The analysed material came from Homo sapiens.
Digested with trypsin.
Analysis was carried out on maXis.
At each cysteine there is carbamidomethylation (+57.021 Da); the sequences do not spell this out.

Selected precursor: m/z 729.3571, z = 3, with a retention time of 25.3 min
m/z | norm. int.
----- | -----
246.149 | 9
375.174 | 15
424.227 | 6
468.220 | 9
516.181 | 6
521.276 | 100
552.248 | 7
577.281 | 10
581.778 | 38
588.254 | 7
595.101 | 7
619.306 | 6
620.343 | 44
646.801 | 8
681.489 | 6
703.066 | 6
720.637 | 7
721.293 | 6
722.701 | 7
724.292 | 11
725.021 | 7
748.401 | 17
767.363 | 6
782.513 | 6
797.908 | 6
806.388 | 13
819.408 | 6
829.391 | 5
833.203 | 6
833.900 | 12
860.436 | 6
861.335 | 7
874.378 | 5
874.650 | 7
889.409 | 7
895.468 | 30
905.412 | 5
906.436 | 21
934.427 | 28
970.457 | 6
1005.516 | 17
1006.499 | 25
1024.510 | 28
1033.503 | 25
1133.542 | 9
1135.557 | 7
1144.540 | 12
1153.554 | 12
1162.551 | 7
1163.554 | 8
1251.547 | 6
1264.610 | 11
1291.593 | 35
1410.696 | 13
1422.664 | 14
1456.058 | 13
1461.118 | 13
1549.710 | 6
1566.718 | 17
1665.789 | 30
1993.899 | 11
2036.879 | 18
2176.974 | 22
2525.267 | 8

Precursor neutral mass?
2185.049 Da, obtained as 3 × (m/z − 1.00728).

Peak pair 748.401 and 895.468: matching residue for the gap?
The observed gap, 147.067, agrees with the residue mass of phenylalanine (F), 147.068.

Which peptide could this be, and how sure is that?
1. SSNNPHSPIVEEFQVPYNK: 99%

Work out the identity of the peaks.
y4 = 521.28 | y9 2+ = 577.28 | b11 2+ = 581.78 | y5 = 620.34 | y6 = 748.40 | y7 = 895.47 | a10 = 1005.52 | y17 2+ = 1006.50 | y8 = 1024.51 | b10 = 1033.50 | b11-H2O = 1144.54 | y9 = 1153.55 | b11 = 1162.55 | b11 isotope = 1163.55 | b12 = 1291.59 | b14 = 1566.72 | b15 = 1665.79

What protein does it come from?
Complement C1s subcomponent (C1S, P09871), residues 87 to 105.